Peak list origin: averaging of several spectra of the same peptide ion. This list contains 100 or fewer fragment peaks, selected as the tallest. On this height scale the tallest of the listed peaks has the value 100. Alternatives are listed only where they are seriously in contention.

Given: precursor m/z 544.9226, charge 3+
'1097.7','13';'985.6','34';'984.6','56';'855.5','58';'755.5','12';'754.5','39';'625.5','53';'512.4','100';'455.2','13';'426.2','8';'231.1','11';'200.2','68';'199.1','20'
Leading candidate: M[Oxidation]N[Deamidated]GSEIETEIHSLR
Confidence in the match: high, 90%
Mods: oxidation on M1 and deamidation on N2 | Intensity explained: 75% | Residues the ladder does not order: M1-E5, H11-R14
Peak identities:
y4: 512.4
y5: 625.5
y6: 754.5
y7: 855.5
y8: 984.6
y9: 1097.7
y6 iso1: 755.5
y8 iso1: 985.6

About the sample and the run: Sample: Zea mays. Ion dissociation was performed by HCD. Fragments were measured at unit resolution, so match them within 0.5 m/z.